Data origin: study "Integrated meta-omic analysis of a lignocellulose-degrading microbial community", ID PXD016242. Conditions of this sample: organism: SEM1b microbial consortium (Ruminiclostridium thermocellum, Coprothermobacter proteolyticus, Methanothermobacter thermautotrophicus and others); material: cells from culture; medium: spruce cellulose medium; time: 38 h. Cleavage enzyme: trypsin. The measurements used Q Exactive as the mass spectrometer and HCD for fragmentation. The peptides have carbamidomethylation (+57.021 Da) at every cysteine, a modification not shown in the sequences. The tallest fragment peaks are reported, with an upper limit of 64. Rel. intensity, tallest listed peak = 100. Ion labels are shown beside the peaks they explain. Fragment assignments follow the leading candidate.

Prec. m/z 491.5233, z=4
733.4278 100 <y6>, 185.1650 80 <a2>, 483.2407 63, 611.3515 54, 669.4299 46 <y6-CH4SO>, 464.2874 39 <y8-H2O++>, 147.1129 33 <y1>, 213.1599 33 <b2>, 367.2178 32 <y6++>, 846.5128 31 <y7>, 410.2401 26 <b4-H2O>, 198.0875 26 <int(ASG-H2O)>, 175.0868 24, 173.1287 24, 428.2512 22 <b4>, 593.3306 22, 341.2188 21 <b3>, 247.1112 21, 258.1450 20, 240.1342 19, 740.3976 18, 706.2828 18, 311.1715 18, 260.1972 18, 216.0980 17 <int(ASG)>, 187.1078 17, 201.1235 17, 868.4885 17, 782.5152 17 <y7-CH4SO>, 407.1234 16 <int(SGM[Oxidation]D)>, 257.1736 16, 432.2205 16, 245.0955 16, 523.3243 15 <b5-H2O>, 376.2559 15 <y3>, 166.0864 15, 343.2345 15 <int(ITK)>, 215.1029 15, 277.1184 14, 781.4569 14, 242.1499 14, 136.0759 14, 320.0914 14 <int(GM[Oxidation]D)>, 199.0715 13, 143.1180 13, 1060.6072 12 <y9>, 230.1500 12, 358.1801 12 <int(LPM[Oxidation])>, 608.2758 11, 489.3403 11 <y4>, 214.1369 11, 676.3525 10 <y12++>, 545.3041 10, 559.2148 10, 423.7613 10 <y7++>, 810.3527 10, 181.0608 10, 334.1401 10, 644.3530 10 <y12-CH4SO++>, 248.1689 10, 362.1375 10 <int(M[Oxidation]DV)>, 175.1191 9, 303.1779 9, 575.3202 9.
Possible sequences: {"VIQSIASGM[Oxidation]DVLPM[Oxidation]ITKK": "confident"}
Mods: oxidation on M9 and oxidation on M14; Monoisotopic mass: 1962.0530 Da; Precursor error: +5.7 ppm; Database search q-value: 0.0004; From protein: L-threonine 3-dehydrogenase Tdh (tdh, L7VMY8); Taxon: Thermoclostridium stercorarium; Stretches of unproven order: V1-I2, I5-A6, S7-M9, D10-V11, P13-M14, T16-K17